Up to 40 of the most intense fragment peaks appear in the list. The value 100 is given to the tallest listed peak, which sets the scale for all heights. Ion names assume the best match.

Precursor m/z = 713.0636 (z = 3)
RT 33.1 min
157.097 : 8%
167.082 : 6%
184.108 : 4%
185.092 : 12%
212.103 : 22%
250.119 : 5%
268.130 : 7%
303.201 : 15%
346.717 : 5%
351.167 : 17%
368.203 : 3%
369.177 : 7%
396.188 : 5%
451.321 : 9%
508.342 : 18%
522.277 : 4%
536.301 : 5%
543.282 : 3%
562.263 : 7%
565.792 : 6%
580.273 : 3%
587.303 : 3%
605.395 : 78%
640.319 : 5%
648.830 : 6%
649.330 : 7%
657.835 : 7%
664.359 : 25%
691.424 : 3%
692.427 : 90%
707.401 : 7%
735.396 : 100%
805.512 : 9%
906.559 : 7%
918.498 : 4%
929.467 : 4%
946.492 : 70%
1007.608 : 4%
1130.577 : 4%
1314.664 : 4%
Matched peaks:
int(PS-CO): 157.097
int(PS-H2O): 167.082
int(PN-CO): 184.108
int(PS): 185.092
int(PN): 212.103
y3++: 303.201
y4++: 346.717
int(PNPS): 396.188
y1+: 451.321
y2+: 508.342
b3+: 536.301
int(PSTTIS): 587.303
y3+: 605.395
b4+: 664.359
y4+: 692.427
a5+: 707.401
b5+: 735.396
y5+: 805.512
y6+: 906.559
a7+: 918.498
b7-NH3+: 929.467
b7+: 946.492
y7+: 1007.608
b9+: 1130.577
b11-H2O+: 1314.664
Matches:
* [+304.2071]-SGSQAPNPSTTISPGK[+304.2071] (confidence 99%)
Modified residues: a TMTpro tag on the N-terminus and a TMTpro tag on K16
Calculated mass: 2136.1672 Da
Explained intensity: 85%
Backbone bonds with an ion: 11 of 15
Protein match: NAD-dependent protein deacetylase sirtuin-2 (Sirt2, Q8VDQ8)
Residues: 356-371
Organism: Mus musculus
Peptide ends: one end was not made by the enzyme

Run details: The sample analysed here came from Mus musculus. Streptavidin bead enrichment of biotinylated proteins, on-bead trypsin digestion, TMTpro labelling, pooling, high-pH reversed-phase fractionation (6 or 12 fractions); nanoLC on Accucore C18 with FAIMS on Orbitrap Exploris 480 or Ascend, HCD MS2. Sample conditions: extract: streptavidin-enriched biotinylated proteins; fraction: fraction 7. Cleavage enzyme: trypsin. Fragmentation was carried out by HCD.